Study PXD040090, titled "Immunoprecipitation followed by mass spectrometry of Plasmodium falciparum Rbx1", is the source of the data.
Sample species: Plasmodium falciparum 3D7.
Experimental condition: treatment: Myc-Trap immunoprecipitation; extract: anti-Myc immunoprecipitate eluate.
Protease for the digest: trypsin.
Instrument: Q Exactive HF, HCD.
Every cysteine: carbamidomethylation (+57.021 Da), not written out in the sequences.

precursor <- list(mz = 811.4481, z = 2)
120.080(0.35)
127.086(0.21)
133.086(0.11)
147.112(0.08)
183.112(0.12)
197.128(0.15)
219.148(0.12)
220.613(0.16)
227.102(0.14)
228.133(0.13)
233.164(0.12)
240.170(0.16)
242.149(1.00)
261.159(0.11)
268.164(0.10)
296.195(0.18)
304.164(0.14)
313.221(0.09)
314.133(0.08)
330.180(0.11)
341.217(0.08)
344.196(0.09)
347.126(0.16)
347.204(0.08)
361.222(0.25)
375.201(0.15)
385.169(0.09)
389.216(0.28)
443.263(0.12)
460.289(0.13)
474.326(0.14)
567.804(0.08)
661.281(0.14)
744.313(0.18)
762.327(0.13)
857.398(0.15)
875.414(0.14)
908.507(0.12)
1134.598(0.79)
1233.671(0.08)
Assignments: 147.11 = y1 +K, 474.33 = y4 +TLI, 908.51 = y8, 1134.60 = y10 +PE, 567.80 = y10++, 1233.67 = y11 +V, 242.15 = b3 +GAL, 389.22 = b4 +F, 361.22 = a4, 197.13 = internal VP, 227.10 = internal PE, 233.16 = internal LF-CO, 261.16 = internal LF, 314.13 = internal PES, 344.20 = internal FVP, 385.17 = internal PESA, 661.28 = internal PESAFE, 120.08 = imm. F
Best hit: GALFVPESAFETLIK (confidence 90%)
Mods: none; Chemical formula: C77H120N16O22; Precursor error: +3.3 ppm; Matched intensity: 58%; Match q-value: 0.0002; From protein: Dynamin homologue (dyn, Q6KF55); Location: 408-422; Measured neutral mass: 1620.882 Da; Order not shown by the fragments: G1-L3, P6-E7, S8-E11, T12-I14